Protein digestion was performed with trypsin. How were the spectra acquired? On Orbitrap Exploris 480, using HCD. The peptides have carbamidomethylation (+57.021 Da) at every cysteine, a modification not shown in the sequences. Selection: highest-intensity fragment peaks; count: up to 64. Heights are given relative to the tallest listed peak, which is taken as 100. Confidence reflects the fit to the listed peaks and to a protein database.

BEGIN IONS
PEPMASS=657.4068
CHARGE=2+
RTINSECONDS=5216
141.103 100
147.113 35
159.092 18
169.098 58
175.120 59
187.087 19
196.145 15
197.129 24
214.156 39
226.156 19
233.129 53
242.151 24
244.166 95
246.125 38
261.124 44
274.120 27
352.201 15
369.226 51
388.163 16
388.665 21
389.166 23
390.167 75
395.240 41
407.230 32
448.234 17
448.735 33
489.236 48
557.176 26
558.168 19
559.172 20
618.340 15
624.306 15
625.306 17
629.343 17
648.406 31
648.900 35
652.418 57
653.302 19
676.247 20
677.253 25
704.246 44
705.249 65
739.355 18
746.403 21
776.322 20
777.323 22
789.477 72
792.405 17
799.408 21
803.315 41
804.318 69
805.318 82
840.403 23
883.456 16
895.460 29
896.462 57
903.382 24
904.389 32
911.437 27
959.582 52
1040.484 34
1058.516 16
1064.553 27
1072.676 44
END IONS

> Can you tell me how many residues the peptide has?
12 residues long.

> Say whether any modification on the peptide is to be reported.
Negative.

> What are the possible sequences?
1. QLLGIHGLLPPR, probability 99%

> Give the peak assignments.
y1 175.120 | a2 214.156 | b2 242.151 | y3-NH3 352.201 | y3 369.226 | y7++ 395.240 | parent-H2O++ 648.406 | parent-NH3++ 648.900 | y6 652.418 | y7 789.477 | y9 959.582 | y10 1072.676